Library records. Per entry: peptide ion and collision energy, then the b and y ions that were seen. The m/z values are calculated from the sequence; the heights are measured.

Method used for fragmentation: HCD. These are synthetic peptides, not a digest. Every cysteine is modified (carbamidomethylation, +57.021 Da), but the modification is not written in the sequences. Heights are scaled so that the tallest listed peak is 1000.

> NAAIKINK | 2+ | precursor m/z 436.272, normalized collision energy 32
#1 m/z=686.456 | int=1000 | ion=y6
#2 m/z=186.087 | int=640 | ion=b2
#3 m/z=615.419 | int=510 | ion=y5
#4 m/z=374.240 | int=480 | ion=y3
#5 m/z=502.335 | int=460 | ion=y4
#6 m/z=379.250 | int=400 | ion=y7^2+
#7 m/z=257.124 | int=370 | ion=b3
#8 m/z=261.156 | int=340 | ion=y2
#9 m/z=757.493 | int=310 | ion=y7
#10 m/z=343.732 | int=240 | ion=y6^2+
#11 m/z=147.113 | int=180 | ion=y1
#12 m/z=611.388 | int=80 | ion=b6
#13 m/z=308.213 | int=70 | ion=y5^2+
#14 m/z=370.208 | int=70 | ion=b4
#15 m/z=725.430 | int=50 | ion=b7

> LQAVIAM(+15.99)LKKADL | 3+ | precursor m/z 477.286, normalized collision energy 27
#1 m/z=594.855 | int=1000 | ion=y11^2+
#2 m/z=242.150 | int=330 | ion=b2
#3 m/z=509.802 | int=210 | ion=y9^2+
#4 m/z=559.336 | int=180 | ion=y10^2+
#5 m/z=658.884 | int=160 | ion=y12^2+
#6 m/z=453.260 | int=120 | ion=y8^2+
#7 m/z=313.187 | int=60 | ion=b3
#8 m/z=905.512 | int=60 | ion=y8
#9 m/z=649.879 | int=40 | ion=b12^2+
#10 m/z=446.261 | int=30 | ion=y4
#11 m/z=574.356 | int=30 | ion=y5
#12 m/z=687.440 | int=30 | ion=y6
#13 m/z=1018.597 | int=30 | ion=y9
#14 m/z=247.129 | int=20 | ion=y2
#15 m/z=412.255 | int=20 | ion=b4
#16 m/z=417.741 | int=20 | ion=y7^2+
#17 m/z=834.475 | int=20 | ion=y7
#18 m/z=132.102 | int=10 | ion=y1

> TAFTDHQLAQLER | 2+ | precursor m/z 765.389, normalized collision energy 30
#1 m/z=679.347 | int=1000 | ion=y11^2+
#2 m/z=857.484 | int=780 | ion=y7
#3 m/z=729.425 | int=690 | ion=y6
#4 m/z=994.543 | int=640 | ion=y8
#5 m/z=616.341 | int=510 | ion=y5
#6 m/z=497.775 | int=490 | ion=y8^2+
#7 m/z=1210.617 | int=400 | ion=y10
#8 m/z=1109.570 | int=380 | ion=y9
#9 m/z=605.812 | int=350 | ion=y10^2+
#10 m/z=175.119 | int=290 | ion=y1
#11 m/z=714.865 | int=260 | ion=y12^2+
#12 m/z=173.092 | int=240 | ion=b2
#13 m/z=801.353 | int=240 | ion=b7
#14 m/z=545.304 | int=220 | ion=y4
#15 m/z=673.294 | int=190 | ion=b6
#16 m/z=320.160 | int=160 | ion=b3
#17 m/z=555.289 | int=160 | ion=y9^2+
#18 m/z=1357.686 | int=140 | ion=y11
#19 m/z=417.246 | int=120 | ion=y3
#20 m/z=914.437 | int=120 | ion=b8
#21 m/z=985.474 | int=120 | ion=b9
#22 m/z=304.162 | int=80 | ion=y2
#23 m/z=1113.532 | int=80 | ion=b10
#24 m/z=536.235 | int=70 | ion=b5
#25 m/z=1355.659 | int=50 | ion=b12
#26 m/z=421.208 | int=40 | ion=b4
#27 m/z=1226.616 | int=40 | ion=b11